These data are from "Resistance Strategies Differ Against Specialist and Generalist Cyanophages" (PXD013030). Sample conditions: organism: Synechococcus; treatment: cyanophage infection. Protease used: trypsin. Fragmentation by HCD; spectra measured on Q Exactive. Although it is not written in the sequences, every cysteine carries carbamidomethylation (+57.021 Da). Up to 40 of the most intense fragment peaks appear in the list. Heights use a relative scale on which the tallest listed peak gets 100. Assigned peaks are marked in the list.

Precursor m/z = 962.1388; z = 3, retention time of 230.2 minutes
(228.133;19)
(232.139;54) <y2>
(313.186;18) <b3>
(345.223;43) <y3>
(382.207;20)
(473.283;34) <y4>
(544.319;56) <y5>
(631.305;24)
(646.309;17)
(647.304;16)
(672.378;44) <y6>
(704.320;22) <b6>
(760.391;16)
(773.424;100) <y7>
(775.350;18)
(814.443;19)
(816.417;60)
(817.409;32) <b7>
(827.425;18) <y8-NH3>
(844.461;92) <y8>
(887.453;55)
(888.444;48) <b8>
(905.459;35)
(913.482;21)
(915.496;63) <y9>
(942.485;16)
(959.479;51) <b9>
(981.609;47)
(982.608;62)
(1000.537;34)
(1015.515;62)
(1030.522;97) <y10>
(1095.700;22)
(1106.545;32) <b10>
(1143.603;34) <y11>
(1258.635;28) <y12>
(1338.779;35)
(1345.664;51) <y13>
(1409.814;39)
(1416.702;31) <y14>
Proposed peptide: LAQFDELAAFSQFASDLDAATQAQLGR
ID confidence: 99%
Neutral mass: 2883.395 Da
Specificity: one end was not made by the enzyme
Order not shown by the fragments: L1-Q3, F4-E6, S11-F13, G26-R27